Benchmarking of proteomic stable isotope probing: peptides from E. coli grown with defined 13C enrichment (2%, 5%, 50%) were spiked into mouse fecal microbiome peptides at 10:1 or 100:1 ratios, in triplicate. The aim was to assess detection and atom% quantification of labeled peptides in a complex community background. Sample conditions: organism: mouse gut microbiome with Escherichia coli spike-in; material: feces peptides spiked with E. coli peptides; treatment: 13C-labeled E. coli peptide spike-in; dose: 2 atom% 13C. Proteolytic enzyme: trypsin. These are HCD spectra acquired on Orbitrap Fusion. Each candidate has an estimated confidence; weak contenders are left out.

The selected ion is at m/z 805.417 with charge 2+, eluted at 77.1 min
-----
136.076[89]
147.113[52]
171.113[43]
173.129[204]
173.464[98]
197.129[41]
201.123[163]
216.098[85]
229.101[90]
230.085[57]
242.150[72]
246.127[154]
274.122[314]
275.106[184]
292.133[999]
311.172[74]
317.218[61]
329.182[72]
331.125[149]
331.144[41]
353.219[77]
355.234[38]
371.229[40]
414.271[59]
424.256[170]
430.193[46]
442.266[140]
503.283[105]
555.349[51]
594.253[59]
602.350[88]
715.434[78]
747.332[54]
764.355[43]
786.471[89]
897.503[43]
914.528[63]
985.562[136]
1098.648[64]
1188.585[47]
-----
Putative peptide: SIIGAITNTNYGIC(+57.02)L [fairly confident]
Formula: C70H116N18O23S
Calculated monoisotopic mass: 1608.8181 Da
Matched intensity: 61%
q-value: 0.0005
Order taken from the database: S1-I2, I3-G4, T7-I13, C14-L15
Interpreted peaks: 292.133 -> y2, 201.123 -> b2, 371.229 -> b4, 442.266 -> b5, 555.349 -> b6, 274.122 -> y2-H2O, 353.219 -> b4-H2O, 424.256 -> b5-H2O, 1188.585 -> b12-NH3, 173.129 -> a2, 414.271 -> a5, 171.113 -> internal IG, 216.098 -> internal TN, 242.150 -> internal IGA, 311.172 -> internal ITN-H2O, 329.182 -> internal ITN, 331.144 -> internal GIC(+57.02), 355.234 -> internal IIGA, 136.076 -> Y immonium